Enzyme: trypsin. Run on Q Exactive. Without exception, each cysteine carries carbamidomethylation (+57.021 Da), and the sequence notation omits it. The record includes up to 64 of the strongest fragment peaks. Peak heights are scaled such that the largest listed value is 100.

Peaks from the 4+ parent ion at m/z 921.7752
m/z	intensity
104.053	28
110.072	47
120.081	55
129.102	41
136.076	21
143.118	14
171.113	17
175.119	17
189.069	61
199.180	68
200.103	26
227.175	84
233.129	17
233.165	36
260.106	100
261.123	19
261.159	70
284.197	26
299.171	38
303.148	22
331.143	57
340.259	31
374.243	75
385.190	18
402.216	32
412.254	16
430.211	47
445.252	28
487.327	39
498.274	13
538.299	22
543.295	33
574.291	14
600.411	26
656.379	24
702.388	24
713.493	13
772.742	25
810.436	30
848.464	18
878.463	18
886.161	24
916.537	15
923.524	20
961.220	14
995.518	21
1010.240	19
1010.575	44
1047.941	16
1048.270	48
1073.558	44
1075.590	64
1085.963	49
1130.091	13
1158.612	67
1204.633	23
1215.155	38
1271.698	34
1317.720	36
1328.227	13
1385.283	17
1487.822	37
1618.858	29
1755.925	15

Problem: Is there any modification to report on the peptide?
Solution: None to report.

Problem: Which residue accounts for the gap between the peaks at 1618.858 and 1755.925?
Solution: That is a gap of 137.067, so it matches histidine (H) (residue mass 137.059).

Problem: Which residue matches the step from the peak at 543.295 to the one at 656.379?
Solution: Taking the difference yields 113.084, in agreement with leucine or isoleucine (L/I), residue mass 113.084.

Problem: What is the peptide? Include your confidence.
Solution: MGAAVILFLLILIGLGVAYHMGILEPYIKEAQAR
Confidence: 99%
Runners-up: n/a

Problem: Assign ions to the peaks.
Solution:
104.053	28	imm(M)
110.072	47	imm(H)
120.081	55	imm(F)
129.102	41	?
136.076	21	imm(Y)
143.118	14	internal AV-CO
171.113	17	internal AV
175.119	17	y1
189.069	61	b2
199.180	68	internal IL-CO
200.103	26	internal AQ
227.175	84	internal IL
233.129	17	internal PY-CO
233.165	36	internal LF-CO
260.106	100	b3
261.123	19	internal PY
261.159	70	internal LF
284.197	26	internal AVI
299.171	38	internal GAAV
303.148	22	a4
331.143	57	b4
340.259	31	internal LLI
374.243	75	internal ILF
385.190	18	?
402.216	32	y10+++
412.254	16	?
430.211	47	b5
445.252	28	y4
487.327	39	internal ILFL
498.274	13	?
538.299	22	y9++
543.295	33	b6
574.291	14	y5
600.411	26	?
656.379	24	b7
702.388	24	y6
713.493	13	?
772.742	25	y21+++
810.436	30	y22+++
848.464	18	?
878.463	18	y15++
886.161	24	?
916.537	15	b9
923.524	20	y25+++
961.220	14	y26+++
995.518	21	y17++
1010.240	19	y27+++
1010.575	44	y27+++ 13C
1047.941	16	y28+++
1048.270	48	y28+++ 13C
1073.558	44	y19++
1075.590	64	y9
1085.963	49	?
1130.091	13	y20++
1158.612	67	y21++
1204.633	23	y10
1215.155	38	y22++
1271.698	34	y23++
1317.720	36	y11
1328.227	13	y24++
1385.283	17	?
1487.822	37	y13
1618.858	29	y14
1755.925	15	y15

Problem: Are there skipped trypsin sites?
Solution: 1, after K29.